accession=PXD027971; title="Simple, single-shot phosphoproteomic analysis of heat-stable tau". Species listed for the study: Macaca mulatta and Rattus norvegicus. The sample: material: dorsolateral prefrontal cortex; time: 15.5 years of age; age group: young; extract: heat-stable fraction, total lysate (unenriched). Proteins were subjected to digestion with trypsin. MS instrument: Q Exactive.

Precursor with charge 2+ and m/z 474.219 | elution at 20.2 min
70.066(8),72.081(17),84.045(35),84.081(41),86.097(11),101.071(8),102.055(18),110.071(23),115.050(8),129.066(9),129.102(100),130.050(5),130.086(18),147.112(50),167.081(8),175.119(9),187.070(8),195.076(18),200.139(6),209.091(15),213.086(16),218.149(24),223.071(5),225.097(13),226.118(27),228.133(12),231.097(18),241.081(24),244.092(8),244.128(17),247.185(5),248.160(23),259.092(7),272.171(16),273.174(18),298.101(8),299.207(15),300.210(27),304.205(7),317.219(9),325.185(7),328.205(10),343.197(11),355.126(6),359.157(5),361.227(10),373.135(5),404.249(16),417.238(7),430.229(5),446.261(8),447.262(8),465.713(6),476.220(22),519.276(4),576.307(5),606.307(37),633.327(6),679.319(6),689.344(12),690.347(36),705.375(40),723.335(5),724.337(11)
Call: EEGGEEVAK (confidence 0.99)
Modifications: none
Elemental formula: C38H62N10O18
Theoretical neutral mass: 946.4244 Da
Intensity explained: 43%
Bond coverage: 6 of 8
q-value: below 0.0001
Stretches of unproven order: none
Peak annotations: 147.112 = y1 +K | 218.149 = y2 +A | 317.219 = y3 +V | 446.261 = y4 +E | 689.344 = y7 +GGE | 259.092 = b2 +EE | 373.135 = b4 +GG | 129.102 = y1-18 | 130.086 = y1-17 | 200.139 = y2-18 | 299.207 = y3-18 | 241.081 = b2-18 | 298.101 = b3-18 | 355.126 = b4-18 | 102.055 = a1 | 231.097 = a2 | 244.092 = int. EGG | 72.081 = V immonium | 84.045 = E-18 immonium | 84.081 = K-17 immonium